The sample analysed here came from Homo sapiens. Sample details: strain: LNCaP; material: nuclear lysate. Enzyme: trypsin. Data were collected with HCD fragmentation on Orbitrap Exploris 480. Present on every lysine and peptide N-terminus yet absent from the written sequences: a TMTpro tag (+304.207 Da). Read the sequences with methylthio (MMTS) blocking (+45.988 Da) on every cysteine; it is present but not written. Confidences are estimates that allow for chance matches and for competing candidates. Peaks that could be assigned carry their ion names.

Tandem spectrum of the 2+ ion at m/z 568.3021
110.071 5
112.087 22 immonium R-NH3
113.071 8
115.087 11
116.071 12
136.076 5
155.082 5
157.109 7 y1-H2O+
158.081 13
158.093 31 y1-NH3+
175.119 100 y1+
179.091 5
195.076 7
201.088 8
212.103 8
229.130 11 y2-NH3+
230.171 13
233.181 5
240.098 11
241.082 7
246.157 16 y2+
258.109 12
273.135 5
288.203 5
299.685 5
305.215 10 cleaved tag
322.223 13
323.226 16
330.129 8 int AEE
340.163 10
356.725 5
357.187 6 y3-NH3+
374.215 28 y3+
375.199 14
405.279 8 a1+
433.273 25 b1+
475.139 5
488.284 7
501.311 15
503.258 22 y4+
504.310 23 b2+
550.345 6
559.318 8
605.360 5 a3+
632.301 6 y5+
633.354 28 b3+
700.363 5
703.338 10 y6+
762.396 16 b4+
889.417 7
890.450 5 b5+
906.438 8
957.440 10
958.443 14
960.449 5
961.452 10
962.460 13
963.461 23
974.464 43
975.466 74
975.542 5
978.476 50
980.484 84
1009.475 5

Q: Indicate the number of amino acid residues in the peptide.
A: A total of 7 residues.

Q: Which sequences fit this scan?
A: QAEEQAR
Certainty: 99%

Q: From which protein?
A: SWI/SNF-related matrix-associated actin-dependent regulator of chromatin subfamily E member 1 (SMARCE1, Q969G3), residues 291 to 297; it is shared, with other genes numbering 1.

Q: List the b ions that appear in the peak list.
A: b1, b2, b3, b4 and b5.

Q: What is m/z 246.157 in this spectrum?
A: The annotation at m/z 246.157 is y2+, which stands for the last 2 residues (AR), charge 1+.

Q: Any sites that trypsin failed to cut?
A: Missed sites: 0.